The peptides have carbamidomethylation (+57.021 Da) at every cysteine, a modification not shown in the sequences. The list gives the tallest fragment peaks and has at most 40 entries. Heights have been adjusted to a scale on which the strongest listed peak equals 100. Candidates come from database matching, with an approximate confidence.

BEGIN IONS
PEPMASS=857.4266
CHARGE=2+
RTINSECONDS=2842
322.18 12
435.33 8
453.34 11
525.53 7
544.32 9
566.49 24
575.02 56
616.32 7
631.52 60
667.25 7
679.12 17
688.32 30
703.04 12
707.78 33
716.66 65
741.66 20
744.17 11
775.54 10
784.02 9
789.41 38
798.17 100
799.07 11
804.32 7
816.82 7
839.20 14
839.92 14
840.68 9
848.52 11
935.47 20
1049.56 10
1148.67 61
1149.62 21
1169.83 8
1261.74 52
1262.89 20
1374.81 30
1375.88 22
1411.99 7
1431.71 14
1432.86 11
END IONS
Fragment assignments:
y3-H2O+	322.18
y4-H2O+	435.33
y4+	453.34
b9++	525.53
y5+	566.49
b10++	575.02
b11++	631.52
b13++	716.66
b14++	798.17
precursor-H2O++	848.52
b8+	935.47
b9+	1049.56
b10+	1148.67
b10+ M+1	1149.62
b11+	1261.74
b11+ M+1	1262.89
b12+	1374.81
b12+ M+1	1375.88
b13+	1431.71
b13+ M+1	1432.86
Candidates, best first:
#1 RGEYNTDVNVIIGYT, 99%
PTMs: none | Calculated mass: 1712.8370 Da | Precursor error: +1.0 ppm | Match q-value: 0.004 | Source protein: Carboxylic ester hydrolase (ACA1_183640, L8H9L6) | Neutral mass: 1712.839 Da | Order taken from the database: R1-V8

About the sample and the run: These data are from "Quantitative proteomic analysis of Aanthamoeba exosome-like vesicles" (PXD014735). Sample: Acanthamoeba castellanii. The study characterises extracellular vesicles released by the free-living amoeba Acanthamoeba castellanii and tests their effects on host cells. Vesicles purified from culture supernatant were profiled by label-free LC-MS/MS proteomics in a single run. Recorded for this sample: strain: ATCC 30010; material: extracellular vesicles from culture supernatant; medium: PYG medium (proteose peptone yeast extract glucose); extract: exosome-like vesicle protein, trypsin digest, desalted. Cleavage enzyme: trypsin. Fragmentation: CID; instrument: LTQ Orbitrap. Fragment tolerance: 0.5 m/z.